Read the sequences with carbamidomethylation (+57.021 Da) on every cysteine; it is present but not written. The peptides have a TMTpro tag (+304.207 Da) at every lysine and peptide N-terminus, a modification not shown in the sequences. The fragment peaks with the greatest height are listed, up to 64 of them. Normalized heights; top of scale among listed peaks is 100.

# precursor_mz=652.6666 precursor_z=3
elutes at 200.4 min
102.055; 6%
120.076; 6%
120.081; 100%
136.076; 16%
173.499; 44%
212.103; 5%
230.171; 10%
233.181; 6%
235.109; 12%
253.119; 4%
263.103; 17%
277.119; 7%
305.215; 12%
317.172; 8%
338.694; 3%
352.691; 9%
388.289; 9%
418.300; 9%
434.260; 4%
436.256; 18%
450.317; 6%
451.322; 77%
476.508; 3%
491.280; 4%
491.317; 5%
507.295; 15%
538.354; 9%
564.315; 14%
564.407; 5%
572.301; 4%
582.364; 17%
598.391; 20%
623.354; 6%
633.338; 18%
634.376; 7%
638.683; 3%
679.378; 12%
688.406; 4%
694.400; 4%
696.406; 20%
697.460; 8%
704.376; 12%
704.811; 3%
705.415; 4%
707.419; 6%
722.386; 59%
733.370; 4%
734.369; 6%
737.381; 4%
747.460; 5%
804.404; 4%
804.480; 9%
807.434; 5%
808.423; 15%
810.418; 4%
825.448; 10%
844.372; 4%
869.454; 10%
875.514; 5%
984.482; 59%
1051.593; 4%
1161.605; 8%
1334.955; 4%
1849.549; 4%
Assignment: MAGSAFDFENMK (prob. 99%)
Molecular formula: C74[13C]14H136N16[15N]4O25S2
Theoretical neutral mass: 1954.9778 Da
Precursor mass error: +0.1 ppm
Bonds covered: 10 of 11
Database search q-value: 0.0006
Measured neutral mass: 1954.978 Da
Residues the ladder does not order: S4-A5
What each peak is: 451.32 y1, 582.36 y2, 696.41 y3, 825.45 y4, 436.26 b1, 507.30 b2, 564.32 b3, 722.39 b5, 869.45 b6, 984.48 b7, 679.38 y3-NH3, 807.43 y4-H2O, 808.42 y4-NH3, 633.34 b4-H2O, 704.38 b5-H2O, 235.11 internal FD-CO, 263.10 internal FD, 277.12 internal FE, 102.06 imm E, 120.08 imm F, 305.22 intact tag

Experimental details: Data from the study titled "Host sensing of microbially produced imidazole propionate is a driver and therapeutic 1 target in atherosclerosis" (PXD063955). The sample derives from Mus musculus. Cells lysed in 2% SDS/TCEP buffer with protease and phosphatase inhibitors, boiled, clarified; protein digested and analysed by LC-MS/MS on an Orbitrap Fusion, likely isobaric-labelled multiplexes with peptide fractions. Protease: trypsin. The spectra come from Orbitrap Fusion, and fragmentation was by HCD.